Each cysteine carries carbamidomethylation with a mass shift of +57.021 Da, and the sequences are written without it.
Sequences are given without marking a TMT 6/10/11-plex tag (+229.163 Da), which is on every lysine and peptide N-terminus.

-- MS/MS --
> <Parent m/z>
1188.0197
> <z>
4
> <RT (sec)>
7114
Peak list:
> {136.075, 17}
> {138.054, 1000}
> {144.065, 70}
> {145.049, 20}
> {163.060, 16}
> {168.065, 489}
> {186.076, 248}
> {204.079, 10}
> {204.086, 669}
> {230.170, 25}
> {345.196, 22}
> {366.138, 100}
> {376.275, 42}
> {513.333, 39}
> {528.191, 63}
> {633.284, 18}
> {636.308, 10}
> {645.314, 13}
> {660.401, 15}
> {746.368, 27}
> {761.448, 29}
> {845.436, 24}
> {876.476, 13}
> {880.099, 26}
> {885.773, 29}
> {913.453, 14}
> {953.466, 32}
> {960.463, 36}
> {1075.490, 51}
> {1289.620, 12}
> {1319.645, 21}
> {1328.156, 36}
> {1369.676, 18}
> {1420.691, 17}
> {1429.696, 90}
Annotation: y1 +K = 376.275 | y2 +H = 513.333 | y3 +F = 660.401 | y4 +T = 761.448 | y5 +D = 876.476 | b1 +D = 345.196 | b3 +QC = 633.284 | b4 +I = 746.368 | b5 +V = 845.436 | b6 +D = 960.463 | b7 +D = 1075.490 | b9 +IT = 1289.620 | oxonium HexNAc fragment = 138.054 | oxonium HexNAc fragment = 144.065 | oxonium HexNAc-2H2O = 168.065 | oxonium HexNAc-H2O = 186.076 | oxonium HexNAc = 204.086 | oxonium HexHexNAc = 366.138 | oxonium Hex2HexNAc = 528.191 | Y0^3 = 885.773 | Y1^3 = 953.466 | Y0^2 = 1328.156 | Y1^2 = 1429.696 | imm Y = 136.075 | cleaved tag = 230.170
Peptide: DQCIVDDITYNVNDTFHK with an N-glycan of about 2093 Da, composition not settled, taking the precursor as the M+1 isotope peak
Match confidence: 0.90
Close rivals: none
Observed mass: 4748.050 Da

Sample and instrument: This sample is of Mus musculus origin. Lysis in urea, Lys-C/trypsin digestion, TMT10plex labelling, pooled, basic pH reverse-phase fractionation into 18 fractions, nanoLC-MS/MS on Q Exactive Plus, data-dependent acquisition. Sample conditions: material: primary lung fibroblasts; tmt channels: control, hypoosmotic, hyperosmotic, low temperature, high temperature (duplicates) mixed in one run. Digest: trypsin. Which fragmentation method? HCD.